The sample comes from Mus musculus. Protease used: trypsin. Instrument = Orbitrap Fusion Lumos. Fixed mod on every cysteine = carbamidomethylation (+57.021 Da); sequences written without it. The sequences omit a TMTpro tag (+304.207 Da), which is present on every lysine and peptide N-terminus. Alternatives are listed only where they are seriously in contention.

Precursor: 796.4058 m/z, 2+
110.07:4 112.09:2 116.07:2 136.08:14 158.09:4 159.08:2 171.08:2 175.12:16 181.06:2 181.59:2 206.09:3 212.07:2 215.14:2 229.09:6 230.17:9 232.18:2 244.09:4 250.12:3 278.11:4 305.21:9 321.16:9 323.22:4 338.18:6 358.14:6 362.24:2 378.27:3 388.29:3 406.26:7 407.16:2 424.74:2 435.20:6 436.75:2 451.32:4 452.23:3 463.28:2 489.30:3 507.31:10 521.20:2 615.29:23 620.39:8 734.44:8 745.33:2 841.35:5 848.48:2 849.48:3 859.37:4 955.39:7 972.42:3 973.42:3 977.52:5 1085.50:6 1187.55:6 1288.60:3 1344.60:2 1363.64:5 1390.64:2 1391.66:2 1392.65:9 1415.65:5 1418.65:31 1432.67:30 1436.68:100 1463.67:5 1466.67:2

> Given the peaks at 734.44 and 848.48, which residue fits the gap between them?
For a gap of 114.04, the match is asparagine (N), with residue mass 114.04.

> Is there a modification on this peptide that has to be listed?
None to report.

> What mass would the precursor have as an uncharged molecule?
Result 1590.797 Da; calc: (m/z − 1.00728) × 2.

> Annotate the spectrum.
{"175.12": "y(1)", "338.18": "y(2)", "452.23": "y(3)", "615.29": "y(4)", "972.42": "y(7)", "1085.50": "y(8)", "406.26": "b(1)", "507.31": "b(2)", "620.39": "b(3)", "734.44": "b(4)", "848.48": "b(5)", "977.52": "b(6)", "158.09": "y(1)-NH3", "321.16": "y(2)-NH3", "435.20": "y(3)-NH3", "841.35": "y(6)-NH3", "955.39": "y(7)-NH3", "489.30": "b(2)-H2O", "378.27": "a(1)", "358.14": "int(NNE)", "407.16": "int(NEY)", "521.20": "int(NNEY)", "112.09": "imm R-NH3", "136.08": "imm Y", "305.21": "cleaved tag", "973.42": "y(7) iso1"}

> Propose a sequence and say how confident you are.
TTINNEYNYR [firm]

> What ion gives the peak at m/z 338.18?
The peak at m/z 338.18 comes from y(2), that is, the last 2 residues (YR), charge 1+.

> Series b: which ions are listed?
b1, b2, b3, b4, b5 and b6.